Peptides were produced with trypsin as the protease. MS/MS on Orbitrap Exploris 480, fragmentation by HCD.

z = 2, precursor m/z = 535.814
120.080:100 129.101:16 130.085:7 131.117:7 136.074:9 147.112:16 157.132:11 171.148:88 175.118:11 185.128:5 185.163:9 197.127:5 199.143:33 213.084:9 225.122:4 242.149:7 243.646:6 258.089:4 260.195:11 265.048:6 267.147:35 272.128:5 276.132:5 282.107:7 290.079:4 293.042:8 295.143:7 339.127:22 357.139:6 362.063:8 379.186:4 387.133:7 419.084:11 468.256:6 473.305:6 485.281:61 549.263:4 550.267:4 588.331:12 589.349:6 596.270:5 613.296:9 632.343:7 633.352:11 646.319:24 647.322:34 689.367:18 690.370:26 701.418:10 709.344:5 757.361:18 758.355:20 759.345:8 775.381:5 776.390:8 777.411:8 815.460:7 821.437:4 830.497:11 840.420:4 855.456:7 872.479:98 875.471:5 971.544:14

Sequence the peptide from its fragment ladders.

Precursor m/z 535.814, charge 2+, neutral mass 1069.613 Da.

y ladder as read from the C-terminus, with water plus a proton (19.018) as the base:
y1 147.112: +128.094 = K
y2 260.195: +113.083 = L/I
y4 473.305: +213.110 = a gap, perhaps G + R, or N + V
y5 588.331: +115.026 = D
y6 701.418: +113.087 = L/I
y7 815.460: +114.042 = N
y8 872.479: +57.019 = G
y9 971.544: +99.065 = V
Spacing between the final y ion and MH+: 99.08 = V

Together the steps give VVGNLD<gap 213.110>LK, with each open stretch written as its mass. L = Leu or Ile.

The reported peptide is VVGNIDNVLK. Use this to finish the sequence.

NV accounts for the 213.110 gap (calc. 213.111).
The whole peptide comes to 1069.613 Da, against 1069.613 measured.

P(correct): 99%
Annotated peaks: y1-H2O at 129.101; y1-NH3 at 130.085; y1 at 147.112; a2 at 171.148; b2 at 199.143; y2 at 260.195; y4 at 473.305; y5 at 588.331; y6 at 701.418; y7 at 815.460; y8-NH3 at 855.456; y8 at 872.479; y9 at 971.544